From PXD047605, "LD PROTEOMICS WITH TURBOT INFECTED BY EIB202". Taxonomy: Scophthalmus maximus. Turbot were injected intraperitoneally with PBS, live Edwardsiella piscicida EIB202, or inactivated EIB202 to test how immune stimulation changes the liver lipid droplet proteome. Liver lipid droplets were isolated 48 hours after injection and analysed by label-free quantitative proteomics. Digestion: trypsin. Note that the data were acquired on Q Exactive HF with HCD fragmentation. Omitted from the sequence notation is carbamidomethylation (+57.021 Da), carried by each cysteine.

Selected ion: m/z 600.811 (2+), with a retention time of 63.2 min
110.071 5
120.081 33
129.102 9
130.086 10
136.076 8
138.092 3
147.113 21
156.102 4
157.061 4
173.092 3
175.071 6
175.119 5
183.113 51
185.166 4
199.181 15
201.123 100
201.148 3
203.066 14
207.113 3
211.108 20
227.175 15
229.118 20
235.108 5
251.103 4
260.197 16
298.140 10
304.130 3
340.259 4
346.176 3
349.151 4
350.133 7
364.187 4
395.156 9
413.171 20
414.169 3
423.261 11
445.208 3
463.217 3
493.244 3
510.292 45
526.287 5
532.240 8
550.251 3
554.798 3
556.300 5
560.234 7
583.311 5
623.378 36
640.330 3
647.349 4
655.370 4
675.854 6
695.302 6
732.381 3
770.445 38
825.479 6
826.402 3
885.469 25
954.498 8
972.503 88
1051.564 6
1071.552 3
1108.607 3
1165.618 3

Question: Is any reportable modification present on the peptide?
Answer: No, there is none to report.

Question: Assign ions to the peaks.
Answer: 147.113: y(1) +K, 260.197: y(2) +L, 423.261: y(3) +Y, 510.292: y(4) +S, 623.378: y(5) +L, 770.445: y(6) +F, 885.469: y(7) +D, 972.503: y(8) +S, 229.118: b(2) +EV, 129.102: y(1)-H2O, 130.086: y(1)-NH3, 954.498: y(8)-H2O, 211.108: b(2)-H2O, 298.140: b(3)-H2O, 413.171: b(4)-H2O, 560.234: b(5)-H2O, 201.123: a(2), 175.071: int(SD-CO), 203.066: int(SD), 251.103: int(SY), 346.176: int(LSY-H2O), 350.133: int(SDF), 364.187: int(LSY), 463.217: int(SDFL), 120.081: Imm-F, 136.076: Imm-Y

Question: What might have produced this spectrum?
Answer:
  EVSDFLSYLK	confident
Apparently also in the isolation window: LIILANGGPEGLVHIMR, 3+, precursor 601.68. Ions: 175.119: y(1), 227.175: b(2), 340.259: b(3), 556.300: y(4), 655.370: y(5), 825.479: y(7), 1051.564: y(9), 1165.618: y(11)